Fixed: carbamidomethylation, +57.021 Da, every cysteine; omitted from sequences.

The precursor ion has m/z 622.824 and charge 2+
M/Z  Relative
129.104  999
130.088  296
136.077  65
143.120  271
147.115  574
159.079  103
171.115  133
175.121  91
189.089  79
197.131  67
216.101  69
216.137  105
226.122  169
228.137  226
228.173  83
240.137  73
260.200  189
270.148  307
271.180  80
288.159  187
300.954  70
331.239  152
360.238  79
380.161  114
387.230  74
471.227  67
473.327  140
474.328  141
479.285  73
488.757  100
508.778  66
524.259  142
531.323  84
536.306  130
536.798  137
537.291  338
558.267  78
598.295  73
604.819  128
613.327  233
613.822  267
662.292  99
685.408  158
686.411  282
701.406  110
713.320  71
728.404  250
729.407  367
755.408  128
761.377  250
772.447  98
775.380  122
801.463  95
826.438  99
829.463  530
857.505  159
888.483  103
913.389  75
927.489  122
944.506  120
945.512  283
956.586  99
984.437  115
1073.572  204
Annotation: 147.12 y1, 531.32 y5, 701.41 y7, 772.45 y8, 536.80 y10++, 129.10 y1-H2O, 130.09 y1-NH3, 216.14 y2-H2O, 613.82 parent-H2O++, 136.08 imm Y
Top hit: DGHYAAVISPSK
Confidence: good, 90%
Also possible: none
PTMs: none; Calculated mass: 1243.6197 Da; Matched intensity: 25%; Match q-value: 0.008; Taxon: Carnobacterium maltaromaticum; Residues whose order the peaks leave open: D1-G2, H3-Y4, A6-V7, I8-S11

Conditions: Experimental condition: material: bacterial cells; medium: meat simulation medium; time: exponential growth phase. The protease used was trypsin. Instrument: Q Exactive HF-X; fragmentation: HCD.